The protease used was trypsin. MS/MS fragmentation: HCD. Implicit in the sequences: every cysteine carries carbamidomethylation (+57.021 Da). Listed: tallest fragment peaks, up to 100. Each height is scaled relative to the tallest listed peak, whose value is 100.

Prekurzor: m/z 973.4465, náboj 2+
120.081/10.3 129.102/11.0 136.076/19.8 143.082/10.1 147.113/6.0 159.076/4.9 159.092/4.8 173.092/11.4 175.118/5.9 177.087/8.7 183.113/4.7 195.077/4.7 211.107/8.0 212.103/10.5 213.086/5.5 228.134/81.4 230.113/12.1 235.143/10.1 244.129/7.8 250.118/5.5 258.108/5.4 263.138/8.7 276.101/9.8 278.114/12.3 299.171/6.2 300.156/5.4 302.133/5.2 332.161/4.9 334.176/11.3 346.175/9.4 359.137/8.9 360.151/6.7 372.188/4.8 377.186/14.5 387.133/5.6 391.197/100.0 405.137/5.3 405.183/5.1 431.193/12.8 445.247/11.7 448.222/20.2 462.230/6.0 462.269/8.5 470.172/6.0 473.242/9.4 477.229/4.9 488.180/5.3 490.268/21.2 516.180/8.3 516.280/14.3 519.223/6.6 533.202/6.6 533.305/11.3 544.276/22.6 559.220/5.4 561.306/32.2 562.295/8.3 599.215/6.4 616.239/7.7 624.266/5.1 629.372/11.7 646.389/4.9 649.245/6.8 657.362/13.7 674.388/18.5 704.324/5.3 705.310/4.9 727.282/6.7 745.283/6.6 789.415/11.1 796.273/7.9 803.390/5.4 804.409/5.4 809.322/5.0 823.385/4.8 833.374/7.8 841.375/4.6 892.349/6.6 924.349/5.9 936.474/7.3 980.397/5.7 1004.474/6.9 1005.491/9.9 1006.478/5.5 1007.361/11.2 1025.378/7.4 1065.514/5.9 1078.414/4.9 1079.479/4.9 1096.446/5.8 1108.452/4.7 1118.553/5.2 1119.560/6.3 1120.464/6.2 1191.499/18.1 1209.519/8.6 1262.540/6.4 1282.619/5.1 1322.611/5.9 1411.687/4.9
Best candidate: LNYVALDFEQEM[Oxidation]QTAAS
Confidence: 98%
Mods: oxidation on M12 | Calculated monoisotopic mass: 1944.8775 Da | Mass error: +0.5 ppm | Explained intensity: 56% | Bonds covered: 11 of 16 | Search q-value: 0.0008 | Residues whose order the peaks leave open: L1-N2, Q10-E11, Q13-A15, A16-S17
Peak annotations: 391.197 (b3) | 228.134 (b2) | 561.306 (b5) | 544.276 (b5-17) | 490.268 (b4) | 448.222 (internal-NYVA) | 136.076 (imm. Y) | 674.388 (b6) | 657.362 (b6-17) | 278.114 (internal-NY) | 230.113 (y3-18) | 173.092 (internal-TA) | 334.176 (internal-YVA) | 533.305 (a5) | 789.415 (b7) | 120.081 (imm. F) | 235.143 (internal-YV-28) | 143.082 (internal-AA) | 276.101 (internal-M[Oxidation]Q) | 473.242 (b4-17) | 263.138 (internal-YV) | 177.087 (y2) | 462.269 (a4) | 211.107 (b2-17) | 244.129 (internal-TAA) | 936.474 (b8) | 533.202 (internal-QEM[Oxidation]Q) | 1322.611 (b11) | 1065.514 (b9) | 250.118 (internal-NY-28) | 258.108 (internal-EQ) | 300.156 (internal-ALD) | 624.266 (y6) | 646.389 (a6) | 477.229 (y5) | 159.076 (y2-18) | 372.188 (internal-QTAA)